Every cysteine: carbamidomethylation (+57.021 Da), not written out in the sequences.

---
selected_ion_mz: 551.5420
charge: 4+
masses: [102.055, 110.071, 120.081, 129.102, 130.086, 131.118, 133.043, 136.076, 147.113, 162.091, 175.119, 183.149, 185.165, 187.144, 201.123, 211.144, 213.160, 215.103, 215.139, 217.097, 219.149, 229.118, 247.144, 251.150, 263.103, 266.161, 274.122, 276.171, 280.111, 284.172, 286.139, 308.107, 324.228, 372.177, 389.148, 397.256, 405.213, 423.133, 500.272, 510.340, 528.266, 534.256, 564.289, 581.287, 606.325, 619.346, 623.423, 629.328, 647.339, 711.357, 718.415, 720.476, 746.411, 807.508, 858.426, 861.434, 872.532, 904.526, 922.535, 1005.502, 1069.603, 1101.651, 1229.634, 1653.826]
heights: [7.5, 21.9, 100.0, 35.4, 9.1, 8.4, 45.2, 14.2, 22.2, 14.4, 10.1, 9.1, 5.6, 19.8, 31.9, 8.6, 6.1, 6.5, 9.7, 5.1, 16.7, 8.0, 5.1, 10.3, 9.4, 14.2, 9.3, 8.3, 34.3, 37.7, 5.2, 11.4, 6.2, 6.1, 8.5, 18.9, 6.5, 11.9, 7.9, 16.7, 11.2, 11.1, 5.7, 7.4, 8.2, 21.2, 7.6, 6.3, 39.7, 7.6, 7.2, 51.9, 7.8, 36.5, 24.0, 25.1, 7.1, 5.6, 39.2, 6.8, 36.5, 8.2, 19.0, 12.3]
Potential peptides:
#1 FKEELVDLCFDSPLLLHK - very high
Elemental formula: C102H159N23O29S
Mass error: -0.3 ppm
Intensity explained: 80%
Precursor neutral mass: 2202.139 Da
Fragment assignments: 102.055 is Imm-E, 110.071 is Imm-H, 120.081 is Imm-F, 129.102 is y1-H2O, 130.086 is y1-NH3, 133.043 is Imm-C(cam), 147.113 is y1, 183.149 is int PL-CO, 185.165 is int LV-CO, 201.123 is int DL-CO, 211.144 is int PL, 213.160 is int LV, 215.103 is int VD, 229.118 is int DL, 251.150 is int LH, 263.103 is int FD, 266.161 is y2-H2O, 274.122 is int LC, 276.171 is b2, 280.111 is int CF-CO, 284.172 is y2, 308.107 is int CF, 324.228 is int PLL, 372.177 is int EEL, 389.148 is int DLC, 397.256 is y3, 405.213 is b3, 423.133 is int CFD, 500.272 is int KEEL, 510.340 is y4, 534.256 is b4, 619.346 is a5, 623.423 is y5, 629.328 is b5-H2O, 647.339 is b5, 718.415 is a6, 720.476 is y6, 746.411 is b6, 807.508 is y7, 861.434 is b7, 904.526 is y8-H2O, 922.535 is y8, 1069.603 is y9, 1229.634 is y10

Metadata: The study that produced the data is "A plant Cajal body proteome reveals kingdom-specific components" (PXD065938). The sample comes from Nicotiana benthamiana. Sample conditions: material: leaf nuclear fractions and isolated Cajal bodies; extract: fluorescence-activated sorted nuclei and particles, crosslink reversed; method: label-free, Orbitrap Exploris 480, top20 HCD; pooled peak list. Proteins were digested with trypsin. Multiply charged fragments may be listed at their singly charged m/z, since the data were charge-deconvoluted.